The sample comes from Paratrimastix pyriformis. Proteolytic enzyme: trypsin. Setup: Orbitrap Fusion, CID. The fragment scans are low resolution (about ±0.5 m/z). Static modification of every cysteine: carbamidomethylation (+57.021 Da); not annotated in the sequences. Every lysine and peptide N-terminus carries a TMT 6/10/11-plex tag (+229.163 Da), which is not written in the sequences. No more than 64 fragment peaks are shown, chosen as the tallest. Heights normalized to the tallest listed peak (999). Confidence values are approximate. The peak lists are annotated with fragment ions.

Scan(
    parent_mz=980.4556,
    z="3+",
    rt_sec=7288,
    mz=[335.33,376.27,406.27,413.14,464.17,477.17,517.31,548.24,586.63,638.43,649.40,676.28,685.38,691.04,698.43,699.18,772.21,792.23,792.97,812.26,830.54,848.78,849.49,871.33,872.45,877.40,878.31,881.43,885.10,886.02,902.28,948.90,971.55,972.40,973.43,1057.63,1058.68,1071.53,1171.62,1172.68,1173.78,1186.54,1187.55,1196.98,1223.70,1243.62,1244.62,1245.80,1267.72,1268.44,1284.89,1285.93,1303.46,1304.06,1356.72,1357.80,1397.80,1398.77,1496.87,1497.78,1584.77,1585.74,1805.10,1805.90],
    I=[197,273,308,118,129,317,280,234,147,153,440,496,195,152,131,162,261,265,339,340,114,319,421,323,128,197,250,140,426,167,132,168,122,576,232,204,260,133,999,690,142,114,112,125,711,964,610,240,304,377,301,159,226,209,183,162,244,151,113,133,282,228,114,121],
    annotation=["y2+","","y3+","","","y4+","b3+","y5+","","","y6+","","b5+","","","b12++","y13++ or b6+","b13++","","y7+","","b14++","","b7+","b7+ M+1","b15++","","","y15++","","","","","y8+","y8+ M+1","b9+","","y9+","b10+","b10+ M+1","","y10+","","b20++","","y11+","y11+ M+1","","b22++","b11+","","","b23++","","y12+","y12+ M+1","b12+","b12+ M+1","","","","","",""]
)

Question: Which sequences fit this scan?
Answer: ESAPASVDANPEWLGDVCYTAAACR (0.99)

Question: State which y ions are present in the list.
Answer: y2, y3, y4, y5, y6, y7, y8, y9, y10, y11, y12 and y15.

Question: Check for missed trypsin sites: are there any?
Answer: No missed cleavages.